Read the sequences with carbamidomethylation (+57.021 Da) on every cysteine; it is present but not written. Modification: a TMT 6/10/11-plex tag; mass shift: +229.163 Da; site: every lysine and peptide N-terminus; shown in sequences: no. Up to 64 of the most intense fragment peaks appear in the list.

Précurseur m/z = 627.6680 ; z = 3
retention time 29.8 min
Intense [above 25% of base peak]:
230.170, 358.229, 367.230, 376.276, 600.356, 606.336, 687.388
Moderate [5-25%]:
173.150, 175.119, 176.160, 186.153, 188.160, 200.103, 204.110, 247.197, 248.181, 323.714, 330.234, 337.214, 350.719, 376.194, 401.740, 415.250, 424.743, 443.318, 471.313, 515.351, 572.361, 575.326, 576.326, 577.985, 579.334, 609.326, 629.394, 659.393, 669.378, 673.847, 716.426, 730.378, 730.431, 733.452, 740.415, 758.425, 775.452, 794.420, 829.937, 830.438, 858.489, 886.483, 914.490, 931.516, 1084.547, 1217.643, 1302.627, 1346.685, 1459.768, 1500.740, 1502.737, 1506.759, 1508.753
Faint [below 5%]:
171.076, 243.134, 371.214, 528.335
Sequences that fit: {"QLESAQM(+15.99)DSNRK": "99%"}
PTMs: oxidation on M7 | Elemental formula: C71[13C]8H135N21[15N]2O27S | Precursor error: -0.3 ppm | Intensity explained: 69% | Backbone bonds with an ion: 10 of 11 | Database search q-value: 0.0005 | Observed mass: 1879.982 Da
Annotated peaks:
mz,ion
200.103,internal AQ
230.170,whole tag
243.134,internal LE
323.714,y(3) 2+
330.234,a(1)
358.229,b(1)
367.230,y(4) 2+
376.276,y(1)
424.743,y(5) 2+
443.318,a(2)
471.313,b(2)
515.351,y(2)-NH3
572.361,a(3)
600.356,b(3)
606.336,precursor-CH4SO 3+
629.394,y(3)-NH3
659.393,a(4)
669.378,b(4)-H2O
687.388,b(4)
716.426,y(4)-NH3
730.431,a(5)
733.452,y(4)
740.415,b(5)-H2O
758.425,b(5)
858.489,a(6)
886.483,b(6)
931.516,y(6)-CH4SO
1084.547,b(8)-CH4SO
1217.643,y(9)-CH4SO
1346.685,y(10)-CH4SO
1459.768,y(11)-CH4SO

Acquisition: Organism of origin: Mus musculus. Conditions of this sample: strain: C57BL/6J background; material: hippocampus; time: postnatal day 20; extract: total proteome (phospho-enrichment flow-through), high-pH reversed-phase fraction; tmt mix: 5 control and 5 Ndr1/2 double knockout hippocampi; fraction: high-pH fraction 4. Enzymatic digestion was performed using trypsin. Tandem mass spectra were obtained on Orbitrap Eclipse by means of HCD fragmentation.